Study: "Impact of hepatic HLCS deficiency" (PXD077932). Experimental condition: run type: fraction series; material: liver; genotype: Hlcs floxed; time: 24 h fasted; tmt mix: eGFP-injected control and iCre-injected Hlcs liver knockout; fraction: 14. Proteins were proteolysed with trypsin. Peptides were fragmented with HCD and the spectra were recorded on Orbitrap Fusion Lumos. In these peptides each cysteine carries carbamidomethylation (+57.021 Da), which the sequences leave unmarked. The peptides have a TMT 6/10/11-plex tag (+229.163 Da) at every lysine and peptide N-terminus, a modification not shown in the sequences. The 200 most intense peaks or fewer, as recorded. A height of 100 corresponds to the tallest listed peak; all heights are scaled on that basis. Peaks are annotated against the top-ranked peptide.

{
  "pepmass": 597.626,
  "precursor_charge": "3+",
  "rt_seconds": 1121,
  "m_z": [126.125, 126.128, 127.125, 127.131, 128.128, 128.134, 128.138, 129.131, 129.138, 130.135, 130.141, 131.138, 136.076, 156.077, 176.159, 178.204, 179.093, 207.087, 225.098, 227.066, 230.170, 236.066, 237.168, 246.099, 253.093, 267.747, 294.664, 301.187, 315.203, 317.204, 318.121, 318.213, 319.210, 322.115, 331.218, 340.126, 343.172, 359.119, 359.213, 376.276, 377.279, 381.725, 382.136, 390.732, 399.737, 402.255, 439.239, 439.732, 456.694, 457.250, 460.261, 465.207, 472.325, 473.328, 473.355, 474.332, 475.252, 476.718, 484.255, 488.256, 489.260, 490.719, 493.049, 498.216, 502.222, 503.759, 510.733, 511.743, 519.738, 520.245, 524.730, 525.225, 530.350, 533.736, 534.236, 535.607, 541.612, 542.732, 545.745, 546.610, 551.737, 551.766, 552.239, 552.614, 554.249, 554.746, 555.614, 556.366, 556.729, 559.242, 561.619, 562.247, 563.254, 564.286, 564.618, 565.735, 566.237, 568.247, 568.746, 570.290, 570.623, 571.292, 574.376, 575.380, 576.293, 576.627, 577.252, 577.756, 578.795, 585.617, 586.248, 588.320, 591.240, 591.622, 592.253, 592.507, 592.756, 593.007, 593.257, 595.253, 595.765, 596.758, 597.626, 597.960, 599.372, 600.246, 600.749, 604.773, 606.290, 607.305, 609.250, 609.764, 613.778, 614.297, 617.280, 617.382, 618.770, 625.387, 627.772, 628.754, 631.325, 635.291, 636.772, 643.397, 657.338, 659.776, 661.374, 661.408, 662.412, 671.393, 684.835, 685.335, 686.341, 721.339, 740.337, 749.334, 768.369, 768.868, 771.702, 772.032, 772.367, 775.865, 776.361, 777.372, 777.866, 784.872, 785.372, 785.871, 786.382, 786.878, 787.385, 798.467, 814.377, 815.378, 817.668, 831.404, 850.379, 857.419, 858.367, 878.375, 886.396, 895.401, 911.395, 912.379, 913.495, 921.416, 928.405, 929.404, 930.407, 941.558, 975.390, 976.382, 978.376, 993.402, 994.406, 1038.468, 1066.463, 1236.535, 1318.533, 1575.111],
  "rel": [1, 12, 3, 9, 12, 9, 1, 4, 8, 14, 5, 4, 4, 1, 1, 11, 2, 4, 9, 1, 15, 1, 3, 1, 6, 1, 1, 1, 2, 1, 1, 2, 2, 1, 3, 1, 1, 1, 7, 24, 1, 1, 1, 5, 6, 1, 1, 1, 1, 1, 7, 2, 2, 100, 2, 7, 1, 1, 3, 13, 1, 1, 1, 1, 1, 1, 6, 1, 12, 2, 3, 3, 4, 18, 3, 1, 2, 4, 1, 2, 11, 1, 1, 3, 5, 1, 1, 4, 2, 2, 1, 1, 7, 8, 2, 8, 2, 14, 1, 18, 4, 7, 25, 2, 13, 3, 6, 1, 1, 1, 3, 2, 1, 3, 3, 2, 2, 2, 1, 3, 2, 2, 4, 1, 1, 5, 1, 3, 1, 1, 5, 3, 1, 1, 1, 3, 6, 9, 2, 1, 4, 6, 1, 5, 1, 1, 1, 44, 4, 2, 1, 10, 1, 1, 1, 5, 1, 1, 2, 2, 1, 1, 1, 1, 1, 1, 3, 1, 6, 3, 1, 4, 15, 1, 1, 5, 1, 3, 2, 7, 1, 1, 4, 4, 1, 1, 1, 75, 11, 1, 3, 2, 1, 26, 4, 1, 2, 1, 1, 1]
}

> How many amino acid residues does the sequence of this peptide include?
Number of residues: 11.

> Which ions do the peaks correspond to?
* 473.328 = y2+
* 929.404 = b6-CH4SO+
* 661.408 = y4+
* 993.402 = b6+
* 574.376 = y3+
* 376.276 = y1+
* 814.377 = b5-CH4SO+
* 230.170 = tag ion
* 130.135 = reporter
* 576.293 = precursor-CH4SO+++
* 488.256 = b2+
* 128.128 = reporter
* 126.128 = reporter
* 930.407 = b6-CH4SO+ iso1
* 685.335 = b4-CH4SO+
* 127.131 = reporter
* 225.098 = int HS
* 128.134 = reporter
* 565.735 = b7++
* 129.138 = reporter
* 571.292 = b3-CH4SO+
* 460.261 = a2+
* 474.332 = y2+ iso1
* 359.213 = b1+
* 878.375 = b5+
* 635.291 = b3+
* 399.737 = y5++
* 253.093 = int DH
* 749.334 = b4+
* 390.732 = y5-H2O++
* 600.246 = b8-H2O++
* 643.397 = y4-H2O+
* 130.141 = reporter
* 609.250 = b8++
* 207.087 = int HS-H2O
* 131.138 = reporter
* 662.412 = y4+ iso1
* 556.366 = y3-H2O+
* 129.131 = reporter
* 798.467 = y5+
* 994.406 = b6+ iso1
* 597.626 = precursor+++
* 576.627 = precursor-CH4SO+++ iso1
* 127.125 = reporter
* 591.622 = precursor-H2O+++
* 237.168 = y2++
* 331.218 = a1+
* 975.390 = b6-H2O+
* 1066.463 = b7-CH4SO+
* 556.729 = b7-H2O++
* 976.382 = b6-NH3+
* 575.380 = y3+ iso1
* 566.237 = b7++ iso1
* 850.379 = a5+
* 721.339 = a4+
* 457.250 = y6++
* 322.115 = int DHS-H2O
* 617.280 = b3-H2O+
* 815.378 = b5-CH4SO+ iso1
* 489.260 = b2+ iso1
* 913.495 = y6+
* 128.138 = reporter
* 359.119 = int NED
* 578.795 = y8++
* 686.341 = b4-CH4SO+ iso1
* 377.279 = y1+ iso1
* 340.126 = int DHS
* 382.136 = int EDH
* 659.776 = b9++
* 600.749 = b8-H2O++ iso1
* 597.960 = precursor+++ iso1
* 126.125 = reporter
* 1318.533 = b9+

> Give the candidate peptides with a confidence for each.
EEM(+15.99)NEDHSTPK
Estimated confidence: 0.99
Other candidates: nothing close